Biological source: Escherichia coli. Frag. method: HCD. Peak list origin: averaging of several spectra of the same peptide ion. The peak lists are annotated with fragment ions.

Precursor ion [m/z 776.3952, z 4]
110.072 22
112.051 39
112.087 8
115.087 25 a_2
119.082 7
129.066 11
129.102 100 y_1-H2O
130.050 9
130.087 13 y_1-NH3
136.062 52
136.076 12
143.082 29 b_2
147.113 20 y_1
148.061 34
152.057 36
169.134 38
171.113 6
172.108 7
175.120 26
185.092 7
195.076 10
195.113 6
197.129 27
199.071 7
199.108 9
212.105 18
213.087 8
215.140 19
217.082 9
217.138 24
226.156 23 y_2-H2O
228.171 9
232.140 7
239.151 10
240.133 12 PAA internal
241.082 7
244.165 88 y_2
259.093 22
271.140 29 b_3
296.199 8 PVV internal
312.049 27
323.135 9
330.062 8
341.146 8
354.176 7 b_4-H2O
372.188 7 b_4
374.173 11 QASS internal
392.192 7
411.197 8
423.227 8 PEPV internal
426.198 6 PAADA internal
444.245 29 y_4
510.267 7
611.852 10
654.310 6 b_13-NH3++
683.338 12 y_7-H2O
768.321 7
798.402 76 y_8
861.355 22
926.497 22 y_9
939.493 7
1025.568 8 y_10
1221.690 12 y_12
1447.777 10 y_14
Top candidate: AAQTQASSPEQKPETTPEPVVKPAADAEPK, 0.90
Chemical formula: C133H216N36O49 | Backbone bonds with an ion: 11 of 29 | Protein match: Sec-independent protein translocase protein TatB (tatB, P69425) | Protein positions: 130-159 | Residues whose order the peaks leave open: Q5-T16, P17-E18, P19-V20, P23-D26, A27-E28